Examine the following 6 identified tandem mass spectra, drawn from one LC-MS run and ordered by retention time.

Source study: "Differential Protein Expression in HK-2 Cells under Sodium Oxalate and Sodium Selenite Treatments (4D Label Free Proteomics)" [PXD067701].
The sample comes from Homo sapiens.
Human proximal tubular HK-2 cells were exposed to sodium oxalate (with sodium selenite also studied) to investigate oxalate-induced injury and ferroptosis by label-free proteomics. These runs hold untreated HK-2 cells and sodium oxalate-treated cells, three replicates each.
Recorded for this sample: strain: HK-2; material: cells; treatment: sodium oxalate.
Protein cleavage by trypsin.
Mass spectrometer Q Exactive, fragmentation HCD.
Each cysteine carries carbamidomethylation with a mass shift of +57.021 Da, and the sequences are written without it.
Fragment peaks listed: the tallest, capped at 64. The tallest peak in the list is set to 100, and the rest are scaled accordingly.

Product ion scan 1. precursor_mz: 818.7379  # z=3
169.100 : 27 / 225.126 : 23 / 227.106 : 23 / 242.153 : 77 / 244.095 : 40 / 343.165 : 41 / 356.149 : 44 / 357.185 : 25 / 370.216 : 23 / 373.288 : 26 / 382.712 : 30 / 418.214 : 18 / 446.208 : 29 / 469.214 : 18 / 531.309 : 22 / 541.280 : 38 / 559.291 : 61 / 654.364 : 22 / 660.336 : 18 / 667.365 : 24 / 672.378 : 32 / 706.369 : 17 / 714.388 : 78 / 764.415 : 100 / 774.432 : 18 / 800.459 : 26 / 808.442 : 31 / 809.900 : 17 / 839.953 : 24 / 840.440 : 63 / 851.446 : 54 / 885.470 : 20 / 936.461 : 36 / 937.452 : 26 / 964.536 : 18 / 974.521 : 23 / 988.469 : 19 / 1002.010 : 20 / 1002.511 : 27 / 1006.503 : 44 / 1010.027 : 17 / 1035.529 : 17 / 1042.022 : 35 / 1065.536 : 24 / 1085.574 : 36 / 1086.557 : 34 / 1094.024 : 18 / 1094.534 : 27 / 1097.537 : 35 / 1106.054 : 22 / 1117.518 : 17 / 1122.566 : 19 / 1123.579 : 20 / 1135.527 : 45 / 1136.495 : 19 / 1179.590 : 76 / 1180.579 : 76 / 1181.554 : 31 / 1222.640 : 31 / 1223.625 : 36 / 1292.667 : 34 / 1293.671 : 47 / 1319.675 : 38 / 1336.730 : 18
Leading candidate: APVPSTCSSTFPEELSPPSHQAK - probable, 90%
Modifications: only the fixed ones | Bond coverage: 9 of 22 | Protein: Nuclear mitotic apparatus protein 1 (NUMA1, Q14980) | Neutral mass: 2453.192 Da
Peaks accounted for:
169.100 : 27 <b2> / 225.126 : 23 <?> / 227.106 : 23 <?> / 242.153 : 77 <?> / 244.095 : 40 <?> / 343.165 : 41 <?> / 356.149 : 44 <?> / 357.185 : 25 <?> / 370.216 : 23 <?> / 373.288 : 26 <?> / 382.712 : 30 <y7(2+)> / 418.214 : 18 <?> / 446.208 : 29 <?> / 469.214 : 18 <?> / 531.309 : 22 <?> / 541.280 : 38 <?> / 559.291 : 61 <?> / 654.364 : 22 <?> / 660.336 : 18 <y12(2+)> / 667.365 : 24 <y6> / 672.378 : 32 <?> / 706.369 : 17 <?> / 714.388 : 78 <?> / 764.415 : 100 <y7> / 774.432 : 18 <?> / 800.459 : 26 <?> / 808.442 : 31 <?> / 809.900 : 17 <?> / 839.953 : 24 <?> / 840.440 : 63 <?> / 851.446 : 54 <y8> / 885.470 : 20 <?> / 936.461 : 36 <?> / 937.452 : 26 <?> / 964.536 : 18 <y9> / 974.521 : 23 <?> / 988.469 : 19 <b10> / 1002.010 : 20 <?> / 1002.511 : 27 <?> / 1006.503 : 44 <?> / 1010.027 : 17 <?> / 1035.529 : 17 <?> / 1042.022 : 35 <?> / 1065.536 : 24 <?> / 1085.574 : 36 <?> / 1086.557 : 34 <?> / 1094.024 : 18 <y20(2+)> / 1094.534 : 27 <y20(2+) M+1> / 1097.537 : 35 <?> / 1106.054 : 22 <?> / 1117.518 : 17 <b11-H2O> / 1122.566 : 19 <?> / 1123.579 : 20 <?> / 1135.527 : 45 <b11> / 1136.495 : 19 <?> / 1179.590 : 76 <?> / 1180.579 : 76 <?> / 1181.554 : 31 <?> / 1222.640 : 31 <y11> / 1223.625 : 36 <?> / 1292.667 : 34 <?> / 1293.671 : 47 <?> / 1319.675 : 38 <y12> / 1336.730 : 18 <?>

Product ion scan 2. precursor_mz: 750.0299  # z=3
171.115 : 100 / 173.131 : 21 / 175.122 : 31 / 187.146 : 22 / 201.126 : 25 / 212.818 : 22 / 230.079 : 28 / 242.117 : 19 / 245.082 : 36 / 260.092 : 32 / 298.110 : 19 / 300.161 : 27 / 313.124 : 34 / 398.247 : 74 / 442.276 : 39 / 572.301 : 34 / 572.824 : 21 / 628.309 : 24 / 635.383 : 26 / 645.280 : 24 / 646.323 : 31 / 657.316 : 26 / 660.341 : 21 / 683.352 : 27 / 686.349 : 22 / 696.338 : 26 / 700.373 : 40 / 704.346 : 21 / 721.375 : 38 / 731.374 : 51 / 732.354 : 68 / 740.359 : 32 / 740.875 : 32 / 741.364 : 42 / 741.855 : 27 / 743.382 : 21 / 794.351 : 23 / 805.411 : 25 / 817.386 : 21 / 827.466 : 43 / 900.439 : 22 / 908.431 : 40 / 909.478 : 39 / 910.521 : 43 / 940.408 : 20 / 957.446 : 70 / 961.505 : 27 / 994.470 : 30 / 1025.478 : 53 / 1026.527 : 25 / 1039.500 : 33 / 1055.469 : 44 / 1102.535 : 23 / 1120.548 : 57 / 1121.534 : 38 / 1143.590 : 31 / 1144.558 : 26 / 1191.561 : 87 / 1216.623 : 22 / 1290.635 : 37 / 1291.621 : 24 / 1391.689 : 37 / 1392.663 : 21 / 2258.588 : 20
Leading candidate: AVEADEELTVAYGYDHSPPGK - probable, 90%
Modifications: none | Bond coverage: 8 of 20 | Protein: Histone-lysine N-methyltransferase SETD7 (SETD7, Q8WTS6) | Neutral mass: 2247.068 Da
Peaks accounted for:
171.115 : 100 <b2> / 173.131 : 21 <?> / 175.122 : 31 <?> / 187.146 : 22 <?> / 201.126 : 25 <?> / 212.818 : 22 <?> / 230.079 : 28 <?> / 242.117 : 19 <?> / 245.082 : 36 <?> / 260.092 : 32 <?> / 298.110 : 19 <?> / 300.161 : 27 <b3> / 313.124 : 34 <?> / 398.247 : 74 <y4> / 442.276 : 39 <?> / 572.301 : 34 <?> / 572.824 : 21 <?> / 628.309 : 24 <?> / 635.383 : 26 <?> / 645.280 : 24 <?> / 646.323 : 31 <?> / 657.316 : 26 <?> / 660.341 : 21 <?> / 683.352 : 27 <?> / 686.349 : 22 <?> / 696.338 : 26 <y13(2+)> / 700.373 : 40 <?> / 704.346 : 21 <?> / 721.375 : 38 <?> / 731.374 : 51 <?> / 732.354 : 68 <?> / 740.359 : 32 <?> / 740.875 : 32 <?> / 741.364 : 42 <?> / 741.855 : 27 <?> / 743.382 : 21 <?> / 794.351 : 23 <?> / 805.411 : 25 <?> / 817.386 : 21 <?> / 827.466 : 43 <?> / 900.439 : 22 <y8> / 908.431 : 40 <?> / 909.478 : 39 <?> / 910.521 : 43 <?> / 940.408 : 20 <?> / 957.446 : 70 <y9> / 961.505 : 27 <?> / 994.470 : 30 <?> / 1025.478 : 53 <?> / 1026.527 : 25 <?> / 1039.500 : 33 <b10-H2O> / 1055.469 : 44 <?> / 1102.535 : 23 <?> / 1120.548 : 57 <?> / 1121.534 : 38 <?> / 1143.590 : 31 <?> / 1144.558 : 26 <?> / 1191.561 : 87 <y11> / 1216.623 : 22 <?> / 1290.635 : 37 <y12> / 1291.621 : 24 <b12> / 1391.689 : 37 <y13> / 1392.663 : 21 <?> / 2258.588 : 20 <?>

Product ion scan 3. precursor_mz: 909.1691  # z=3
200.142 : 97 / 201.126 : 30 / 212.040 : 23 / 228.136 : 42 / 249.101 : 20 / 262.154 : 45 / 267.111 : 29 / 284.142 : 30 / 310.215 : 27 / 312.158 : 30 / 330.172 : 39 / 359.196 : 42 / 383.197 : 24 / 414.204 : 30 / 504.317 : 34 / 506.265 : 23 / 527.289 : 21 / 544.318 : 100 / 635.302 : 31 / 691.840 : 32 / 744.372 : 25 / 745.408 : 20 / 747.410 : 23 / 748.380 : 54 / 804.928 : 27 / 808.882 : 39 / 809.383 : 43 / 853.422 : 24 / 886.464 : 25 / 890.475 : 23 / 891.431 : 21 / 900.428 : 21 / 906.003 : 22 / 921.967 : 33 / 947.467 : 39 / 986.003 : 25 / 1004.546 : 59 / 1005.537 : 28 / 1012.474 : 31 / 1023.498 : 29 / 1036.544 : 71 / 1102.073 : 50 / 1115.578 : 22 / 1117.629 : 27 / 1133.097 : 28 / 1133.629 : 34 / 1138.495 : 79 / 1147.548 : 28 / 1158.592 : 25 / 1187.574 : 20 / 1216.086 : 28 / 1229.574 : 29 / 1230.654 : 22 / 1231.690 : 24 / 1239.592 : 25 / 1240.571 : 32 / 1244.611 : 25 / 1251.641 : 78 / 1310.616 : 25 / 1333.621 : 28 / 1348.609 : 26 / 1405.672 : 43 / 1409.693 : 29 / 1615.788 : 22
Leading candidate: LSEMPQTHHHALLLLGTVAGIFPDK - probable, 90%
Modifications: none | Bond coverage: 10 of 24 | Protein: HEAT repeat-containing protein 1 (HEATR1, Q9H583) | Neutral mass: 2724.485 Da
Peaks accounted for:
200.142 : 97 <?> / 201.126 : 30 <b2> / 212.040 : 23 <?> / 228.136 : 42 <int. VAG> / 249.101 : 20 <?> / 262.154 : 45 <?> / 267.111 : 29 <?> / 284.142 : 30 <?> / 310.215 : 27 <?> / 312.158 : 30 <b3-H2O> / 330.172 : 39 <b3> / 359.196 : 42 <y3> / 383.197 : 24 <?> / 414.204 : 30 <?> / 504.317 : 34 <?> / 506.265 : 23 <y4> / 527.289 : 21 <?> / 544.318 : 100 <?> / 635.302 : 31 <b11(2+)> / 691.840 : 32 <b12(2+)> / 744.372 : 25 <?> / 745.408 : 20 <?> / 747.410 : 23 <y7> / 748.380 : 54 <b13(2+)> / 804.928 : 27 <b14(2+)> / 808.882 : 39 <?> / 809.383 : 43 <?> / 853.422 : 24 <?> / 886.464 : 25 <?> / 890.475 : 23 <?> / 891.431 : 21 <?> / 900.428 : 21 <?> / 906.003 : 22 <?> / 921.967 : 33 <?> / 947.467 : 39 <?> / 986.003 : 25 <?> / 1004.546 : 59 <y10> / 1005.537 : 28 <?> / 1012.474 : 31 <?> / 1023.498 : 29 <?> / 1036.544 : 71 <?> / 1102.073 : 50 <b21-NH3(2+)> / 1115.578 : 22 <?> / 1117.629 : 27 <y11> / 1133.097 : 28 <?> / 1133.629 : 34 <?> / 1138.495 : 79 <?> / 1147.548 : 28 <?> / 1158.592 : 25 <?> / 1187.574 : 20 <?> / 1216.086 : 28 <?> / 1229.574 : 29 <?> / 1230.654 : 22 <?> / 1231.690 : 24 <?> / 1239.592 : 25 <?> / 1240.571 : 32 <?> / 1244.611 : 25 <?> / 1251.641 : 78 <?> / 1310.616 : 25 <?> / 1333.621 : 28 <?> / 1348.609 : 26 <?> / 1405.672 : 43 <?> / 1409.693 : 29 <?> / 1615.788 : 22 <?>

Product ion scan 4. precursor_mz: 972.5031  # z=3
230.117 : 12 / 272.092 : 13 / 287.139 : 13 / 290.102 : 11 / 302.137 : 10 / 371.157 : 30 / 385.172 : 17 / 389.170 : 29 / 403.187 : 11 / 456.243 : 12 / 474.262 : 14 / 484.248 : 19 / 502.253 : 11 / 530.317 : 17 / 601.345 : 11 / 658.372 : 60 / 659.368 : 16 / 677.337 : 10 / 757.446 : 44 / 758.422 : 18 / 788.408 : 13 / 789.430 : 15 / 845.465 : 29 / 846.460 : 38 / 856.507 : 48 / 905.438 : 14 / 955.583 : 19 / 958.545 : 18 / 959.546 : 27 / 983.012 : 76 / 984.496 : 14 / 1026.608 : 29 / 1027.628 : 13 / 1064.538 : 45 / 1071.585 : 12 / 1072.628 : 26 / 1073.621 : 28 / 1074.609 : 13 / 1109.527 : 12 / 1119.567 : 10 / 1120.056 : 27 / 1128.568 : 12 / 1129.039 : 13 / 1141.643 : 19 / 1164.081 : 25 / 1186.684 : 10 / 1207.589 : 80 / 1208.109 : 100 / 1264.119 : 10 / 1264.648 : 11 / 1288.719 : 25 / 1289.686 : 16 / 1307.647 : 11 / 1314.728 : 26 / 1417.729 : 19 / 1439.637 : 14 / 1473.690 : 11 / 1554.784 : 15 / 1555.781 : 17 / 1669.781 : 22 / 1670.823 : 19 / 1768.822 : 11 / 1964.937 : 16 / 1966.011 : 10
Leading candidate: VSDSISAQYPVVDHEFDAVVVGAGGAGLR - confident, 99%
Modifications: none | Bond coverage: 17 of 28 | Protein: Succinate dehydrogenase [ubiquinone] flavoprotein subunit, mitochondrial (SDHA, P31040) | Neutral mass: 2914.487 Da
Peaks accounted for:
230.117 : 12 <?> / 272.092 : 13 <?> / 287.139 : 13 <int. SAQ> / 290.102 : 11 <int. SDS> / 302.137 : 10 <b3> / 371.157 : 30 <b4-H2O> / 385.172 : 17 <?> / 389.170 : 29 <b4> / 403.187 : 11 <int. SDSI> / 456.243 : 12 <?> / 474.262 : 14 <?> / 484.248 : 19 <b5-H2O> / 502.253 : 11 <b5> / 530.317 : 17 <?> / 601.345 : 11 <y7> / 658.372 : 60 <y8> / 659.368 : 16 <?> / 677.337 : 10 <?> / 757.446 : 44 <y9> / 758.422 : 18 <?> / 788.408 : 13 <?> / 789.430 : 15 <?> / 845.465 : 29 <?> / 846.460 : 38 <?> / 856.507 : 48 <y10> / 905.438 : 14 <?> / 955.583 : 19 <y11> / 958.545 : 18 <?> / 959.546 : 27 <?> / 983.012 : 76 <y20(2+)> / 984.496 : 14 <?> / 1026.608 : 29 <y12> / 1027.628 : 13 <?> / 1064.538 : 45 <y21(2+)> / 1071.585 : 12 <?> / 1072.628 : 26 <?> / 1073.621 : 28 <?> / 1074.609 : 13 <?> / 1109.527 : 12 <?> / 1119.567 : 10 <y22-H2O(2+)> / 1120.056 : 27 <y22-NH3(2+)> / 1128.568 : 12 <y22(2+)> / 1129.039 : 13 <?> / 1141.643 : 19 <y13> / 1164.081 : 25 <y23(2+)> / 1186.684 : 10 <?> / 1207.589 : 80 <y24(2+)> / 1208.109 : 100 <?> / 1264.119 : 10 <?> / 1264.648 : 11 <?> / 1288.719 : 25 <y14> / 1289.686 : 16 <?> / 1307.647 : 11 <y26(2+)> / 1314.728 : 26 <?> / 1417.729 : 19 <y15> / 1439.637 : 14 <?> / 1473.690 : 11 <?> / 1554.784 : 15 <y16> / 1555.781 : 17 <y16 M+1> / 1669.781 : 22 <?> / 1670.823 : 19 <?> / 1768.822 : 11 <?> / 1964.937 : 16 <?> / 1966.011 : 10 <?>

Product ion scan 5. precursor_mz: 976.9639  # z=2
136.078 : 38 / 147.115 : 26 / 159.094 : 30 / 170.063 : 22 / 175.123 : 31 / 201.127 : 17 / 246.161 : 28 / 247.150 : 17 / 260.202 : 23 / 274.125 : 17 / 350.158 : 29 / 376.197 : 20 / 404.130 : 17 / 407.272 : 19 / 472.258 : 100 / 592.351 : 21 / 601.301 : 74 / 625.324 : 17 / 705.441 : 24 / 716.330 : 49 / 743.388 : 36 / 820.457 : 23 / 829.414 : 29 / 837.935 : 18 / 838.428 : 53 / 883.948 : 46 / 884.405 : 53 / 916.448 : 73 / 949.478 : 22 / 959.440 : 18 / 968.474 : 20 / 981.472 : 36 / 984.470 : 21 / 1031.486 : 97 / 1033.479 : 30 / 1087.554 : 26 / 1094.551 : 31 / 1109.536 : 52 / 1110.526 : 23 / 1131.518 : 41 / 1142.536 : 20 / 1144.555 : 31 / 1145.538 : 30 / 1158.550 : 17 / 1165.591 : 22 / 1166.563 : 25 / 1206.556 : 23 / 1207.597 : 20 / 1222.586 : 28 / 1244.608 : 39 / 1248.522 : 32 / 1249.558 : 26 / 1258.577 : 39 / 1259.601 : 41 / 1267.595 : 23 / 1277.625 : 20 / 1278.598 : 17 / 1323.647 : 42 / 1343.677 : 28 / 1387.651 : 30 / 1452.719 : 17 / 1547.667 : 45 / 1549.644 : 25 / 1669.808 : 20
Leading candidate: WPGCETLCEDLGQFIK - probable, 90%
Modifications: only the fixed ones | Bond coverage: 9 of 15 | Protein: Forkhead box protein P4 (FOXP4, Q8IVH2) | Neutral mass: 1951.913 Da
Peaks accounted for:
136.078 : 38 <?> / 147.115 : 26 <y1> / 159.094 : 30 <imm(W)> / 170.063 : 22 <?> / 175.123 : 31 <?> / 201.127 : 17 <?> / 246.161 : 28 <?> / 247.150 : 17 <?> / 260.202 : 23 <y2> / 274.125 : 17 <?> / 350.158 : 29 <?> / 376.197 : 20 <?> / 404.130 : 17 <?> / 407.272 : 19 <y3> / 472.258 : 100 <?> / 592.351 : 21 <y5> / 601.301 : 74 <?> / 625.324 : 17 <?> / 705.441 : 24 <y6> / 716.330 : 49 <?> / 743.388 : 36 <?> / 820.457 : 23 <y7> / 829.414 : 29 <?> / 837.935 : 18 <?> / 838.428 : 53 <?> / 883.948 : 46 <?> / 884.405 : 53 <?> / 916.448 : 73 <?> / 949.478 : 22 <?> / 959.440 : 18 <?> / 968.474 : 20 <?> / 981.472 : 36 <?> / 984.470 : 21 <?> / 1031.486 : 97 <?> / 1033.479 : 30 <?> / 1087.554 : 26 <?> / 1094.551 : 31 <?> / 1109.536 : 52 <y9> / 1110.526 : 23 <?> / 1131.518 : 41 <?> / 1142.536 : 20 <?> / 1144.555 : 31 <?> / 1145.538 : 30 <?> / 1158.550 : 17 <?> / 1165.591 : 22 <?> / 1166.563 : 25 <?> / 1206.556 : 23 <?> / 1207.597 : 20 <?> / 1222.586 : 28 <?> / 1244.608 : 39 <?> / 1248.522 : 32 <?> / 1249.558 : 26 <?> / 1258.577 : 39 <?> / 1259.601 : 41 <?> / 1267.595 : 23 <?> / 1277.625 : 20 <?> / 1278.598 : 17 <?> / 1323.647 : 42 <y11> / 1343.677 : 28 <?> / 1387.651 : 30 <?> / 1452.719 : 17 <y12> / 1547.667 : 45 <?> / 1549.644 : 25 <?> / 1669.808 : 20 <?>

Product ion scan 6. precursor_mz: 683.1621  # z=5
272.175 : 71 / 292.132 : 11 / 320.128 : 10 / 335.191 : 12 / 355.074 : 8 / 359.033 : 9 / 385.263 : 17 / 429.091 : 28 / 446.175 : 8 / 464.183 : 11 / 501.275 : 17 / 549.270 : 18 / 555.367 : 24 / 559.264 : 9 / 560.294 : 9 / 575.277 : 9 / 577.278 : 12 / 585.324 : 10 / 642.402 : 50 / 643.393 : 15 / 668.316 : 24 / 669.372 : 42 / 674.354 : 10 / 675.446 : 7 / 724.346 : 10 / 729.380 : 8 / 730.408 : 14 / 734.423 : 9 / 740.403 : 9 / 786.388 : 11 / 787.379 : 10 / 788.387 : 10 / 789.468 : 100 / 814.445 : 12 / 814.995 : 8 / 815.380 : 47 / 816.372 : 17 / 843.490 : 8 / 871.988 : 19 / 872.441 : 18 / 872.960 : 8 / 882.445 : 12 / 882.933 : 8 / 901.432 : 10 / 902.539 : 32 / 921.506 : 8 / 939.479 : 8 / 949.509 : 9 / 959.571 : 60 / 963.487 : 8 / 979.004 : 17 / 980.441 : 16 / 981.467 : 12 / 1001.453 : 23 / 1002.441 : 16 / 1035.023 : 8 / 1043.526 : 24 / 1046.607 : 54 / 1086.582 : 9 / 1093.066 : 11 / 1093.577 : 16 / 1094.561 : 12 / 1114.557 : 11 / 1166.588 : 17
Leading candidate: VHGSSEAFWILVEDVDSEVILHHEYFLLK - probable, 90%
Modifications: none | Bond coverage: 9 of 28 | Protein: U5 small nuclear ribonucleoprotein 200 kDa helicase (SNRNP200, O75643) | Neutral mass: 3410.774 Da
Peaks accounted for:
272.175 : 71 <?> / 292.132 : 11 <?> / 320.128 : 10 <?> / 335.191 : 12 <?> / 355.074 : 8 <?> / 359.033 : 9 <?> / 385.263 : 17 <?> / 429.091 : 28 <?> / 446.175 : 8 <?> / 464.183 : 11 <?> / 501.275 : 17 <?> / 549.270 : 18 <?> / 555.367 : 24 <?> / 559.264 : 9 <?> / 560.294 : 9 <?> / 575.277 : 9 <?> / 577.278 : 12 <?> / 585.324 : 10 <?> / 642.402 : 50 <?> / 643.393 : 15 <?> / 668.316 : 24 <?> / 669.372 : 42 <?> / 674.354 : 10 <?> / 675.446 : 7 <?> / 724.346 : 10 <?> / 729.380 : 8 <?> / 730.408 : 14 <?> / 734.423 : 9 <?> / 740.403 : 9 <?> / 786.388 : 11 <?> / 787.379 : 10 <a8> / 788.387 : 10 <?> / 789.468 : 100 <?> / 814.445 : 12 <y13(2+)> / 814.995 : 8 <?> / 815.380 : 47 <b8> / 816.372 : 17 <?> / 843.490 : 8 <?> / 871.988 : 19 <?> / 872.441 : 18 <?> / 872.960 : 8 <?> / 882.445 : 12 <?> / 882.933 : 8 <?> / 901.432 : 10 <?> / 902.539 : 32 <?> / 921.506 : 8 <y15(2+)> / 939.479 : 8 <?> / 949.509 : 9 <y7> / 959.571 : 60 <?> / 963.487 : 8 <?> / 979.004 : 17 <y16(2+)> / 980.441 : 16 <?> / 981.467 : 12 <?> / 1001.453 : 23 <b9> / 1002.441 : 16 <?> / 1035.023 : 8 <y17-NH3(2+)> / 1043.526 : 24 <y17(2+)> / 1046.607 : 54 <?> / 1086.582 : 9 <y8> / 1093.066 : 11 <y18(2+)> / 1093.577 : 16 <y18(2+) M+1> / 1094.561 : 12 <?> / 1114.557 : 11 <?> / 1166.588 : 17 <?>